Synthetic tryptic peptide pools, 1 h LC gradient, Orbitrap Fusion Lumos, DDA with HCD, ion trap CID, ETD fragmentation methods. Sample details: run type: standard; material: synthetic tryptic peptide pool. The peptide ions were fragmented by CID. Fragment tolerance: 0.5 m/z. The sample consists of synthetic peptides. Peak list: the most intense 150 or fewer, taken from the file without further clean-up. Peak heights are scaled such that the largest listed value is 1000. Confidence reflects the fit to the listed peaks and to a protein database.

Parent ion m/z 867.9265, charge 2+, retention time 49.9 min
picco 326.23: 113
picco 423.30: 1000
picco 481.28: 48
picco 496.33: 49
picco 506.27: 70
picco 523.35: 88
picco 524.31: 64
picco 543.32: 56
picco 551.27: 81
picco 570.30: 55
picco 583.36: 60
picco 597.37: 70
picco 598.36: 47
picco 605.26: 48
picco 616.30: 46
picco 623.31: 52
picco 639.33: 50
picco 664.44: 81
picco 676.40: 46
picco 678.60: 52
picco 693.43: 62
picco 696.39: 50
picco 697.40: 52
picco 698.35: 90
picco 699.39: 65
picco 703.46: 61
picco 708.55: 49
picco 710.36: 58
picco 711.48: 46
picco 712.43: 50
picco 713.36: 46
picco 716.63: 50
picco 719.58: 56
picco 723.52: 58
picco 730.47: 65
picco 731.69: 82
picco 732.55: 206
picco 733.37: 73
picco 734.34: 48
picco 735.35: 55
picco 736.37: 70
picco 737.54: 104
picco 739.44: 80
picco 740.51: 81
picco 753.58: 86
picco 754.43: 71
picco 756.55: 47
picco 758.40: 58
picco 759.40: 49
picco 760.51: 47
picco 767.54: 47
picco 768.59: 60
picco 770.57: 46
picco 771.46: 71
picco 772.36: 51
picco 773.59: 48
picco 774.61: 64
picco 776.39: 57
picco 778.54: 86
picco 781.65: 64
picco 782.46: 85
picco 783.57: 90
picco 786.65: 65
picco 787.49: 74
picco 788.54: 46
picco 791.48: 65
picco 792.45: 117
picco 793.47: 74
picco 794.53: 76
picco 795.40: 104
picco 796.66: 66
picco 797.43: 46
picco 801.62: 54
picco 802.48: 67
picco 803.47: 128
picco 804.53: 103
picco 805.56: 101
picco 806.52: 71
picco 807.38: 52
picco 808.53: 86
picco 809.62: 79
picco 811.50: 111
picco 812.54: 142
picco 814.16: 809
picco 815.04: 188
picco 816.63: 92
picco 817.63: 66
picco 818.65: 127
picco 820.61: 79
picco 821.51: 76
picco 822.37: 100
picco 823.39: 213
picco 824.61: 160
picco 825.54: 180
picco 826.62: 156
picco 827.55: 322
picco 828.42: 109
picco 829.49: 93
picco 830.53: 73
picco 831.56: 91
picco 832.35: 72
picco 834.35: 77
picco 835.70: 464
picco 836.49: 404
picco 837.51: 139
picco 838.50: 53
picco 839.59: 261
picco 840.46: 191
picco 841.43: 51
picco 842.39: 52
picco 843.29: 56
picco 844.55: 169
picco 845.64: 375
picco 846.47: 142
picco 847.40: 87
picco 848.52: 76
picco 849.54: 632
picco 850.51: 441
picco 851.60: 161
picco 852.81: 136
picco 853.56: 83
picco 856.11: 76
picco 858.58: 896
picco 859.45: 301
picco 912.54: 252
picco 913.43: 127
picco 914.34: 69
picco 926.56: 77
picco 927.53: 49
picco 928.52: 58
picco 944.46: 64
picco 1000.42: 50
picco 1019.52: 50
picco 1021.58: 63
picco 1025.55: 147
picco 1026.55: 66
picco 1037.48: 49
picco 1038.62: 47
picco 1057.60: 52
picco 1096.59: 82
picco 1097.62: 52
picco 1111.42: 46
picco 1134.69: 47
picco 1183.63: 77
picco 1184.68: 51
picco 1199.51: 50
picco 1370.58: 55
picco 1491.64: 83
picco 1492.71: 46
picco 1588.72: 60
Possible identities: {"FW[Dioxidation]DASAITLQM[Oxidation]LYK": "strong, 85%", "another sequence or form": "very weak, 15%"}
Calculated mass: 1733.8335 Da
Matched intensity: 21%
Bond coverage: 10 of 13
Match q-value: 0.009
Measured neutral mass: 1733.838 Da
Stretches of unproven order: F1-D3, L12-Y13
Interpreted peaks:
- 423.30: y(3) +LYK
- 570.30: y(4) +M[Oxidation]
- 698.35: y(5) +Q
- 811.50: y(6) +L
- 912.54: y(7) +T
- 1025.55: y(8) +I
- 1096.59: y(9) +A
- 1183.63: y(10) +S
- 481.28: b(3) +FW[Dioxidation]D
- 639.33: b(5) +AS
- 710.36: b(6) +A
- 823.39: b(7) +I
- 1037.48: b(9) +TL
- 1588.72: b(13)
- 1019.52: b(9)-H2O
- 858.58: prec-H2O²⁺
- 913.43: y(7) M+1
- 1026.55: y(8) M+1
- 1097.62: y(9) M+1
- 1184.68: y(10) M+1